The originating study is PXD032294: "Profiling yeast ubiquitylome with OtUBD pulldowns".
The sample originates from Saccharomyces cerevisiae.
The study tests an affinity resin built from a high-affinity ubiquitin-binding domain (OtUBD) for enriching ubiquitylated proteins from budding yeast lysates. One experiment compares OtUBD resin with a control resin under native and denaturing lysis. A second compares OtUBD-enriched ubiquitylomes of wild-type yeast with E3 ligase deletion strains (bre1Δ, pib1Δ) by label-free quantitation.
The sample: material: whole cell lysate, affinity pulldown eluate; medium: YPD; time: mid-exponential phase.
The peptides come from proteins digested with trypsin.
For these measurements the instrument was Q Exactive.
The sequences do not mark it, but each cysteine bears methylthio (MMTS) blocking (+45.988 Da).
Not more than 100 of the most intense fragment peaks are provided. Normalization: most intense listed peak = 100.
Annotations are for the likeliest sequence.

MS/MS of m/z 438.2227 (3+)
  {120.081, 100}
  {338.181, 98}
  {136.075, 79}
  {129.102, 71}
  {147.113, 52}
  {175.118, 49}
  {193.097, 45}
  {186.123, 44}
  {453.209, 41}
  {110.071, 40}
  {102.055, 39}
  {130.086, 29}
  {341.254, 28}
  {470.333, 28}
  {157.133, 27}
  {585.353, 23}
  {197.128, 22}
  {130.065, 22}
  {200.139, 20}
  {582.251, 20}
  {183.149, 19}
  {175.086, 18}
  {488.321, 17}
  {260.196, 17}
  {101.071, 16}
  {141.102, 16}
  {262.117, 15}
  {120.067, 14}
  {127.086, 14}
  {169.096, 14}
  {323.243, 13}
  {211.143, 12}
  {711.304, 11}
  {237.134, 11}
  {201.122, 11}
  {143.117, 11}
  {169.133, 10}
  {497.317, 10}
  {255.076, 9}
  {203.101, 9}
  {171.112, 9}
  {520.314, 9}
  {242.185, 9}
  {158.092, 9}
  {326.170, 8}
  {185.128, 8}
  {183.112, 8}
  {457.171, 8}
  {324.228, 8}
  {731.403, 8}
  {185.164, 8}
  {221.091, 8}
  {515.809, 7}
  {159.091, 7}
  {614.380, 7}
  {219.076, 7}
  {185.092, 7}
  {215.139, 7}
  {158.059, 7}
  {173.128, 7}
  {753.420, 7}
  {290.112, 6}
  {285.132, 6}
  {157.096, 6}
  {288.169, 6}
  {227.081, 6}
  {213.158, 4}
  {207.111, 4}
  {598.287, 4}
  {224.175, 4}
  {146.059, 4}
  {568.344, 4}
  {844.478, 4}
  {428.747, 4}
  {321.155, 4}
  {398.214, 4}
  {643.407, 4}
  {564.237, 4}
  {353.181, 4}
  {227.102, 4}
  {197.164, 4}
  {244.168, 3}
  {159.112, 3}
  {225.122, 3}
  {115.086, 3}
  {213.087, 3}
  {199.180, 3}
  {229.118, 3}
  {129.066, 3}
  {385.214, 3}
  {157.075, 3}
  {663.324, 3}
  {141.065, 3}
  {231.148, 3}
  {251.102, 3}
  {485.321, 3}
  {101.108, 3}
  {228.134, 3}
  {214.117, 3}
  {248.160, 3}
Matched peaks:
mz,ion
101.108,a1
102.055,immonium E
120.081,immonium F
136.075,immonium Y
158.092,y1-NH3
175.118,y1
224.175,b2-H2O
242.185,b2
321.155,y2-NH3
323.243,b3-H2O
324.228,b3-NH3
338.181,y2
341.254,b3
453.209,y3
488.321,b4
564.237,y4-H2O
582.251,y4
731.403,b6
Sequence: KLVFNEEDYR
ID confidence: 0.99
Elemental formula: C59H89N15O19
Precursor error: +0.3 ppm
Share of listed intensity explained: 36%
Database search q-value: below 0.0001
Taxon: Saccharomyces cerevisiae
Neutral mass: 1311.646 Da
Residues the ladder does not order: K1-L2, N5-E6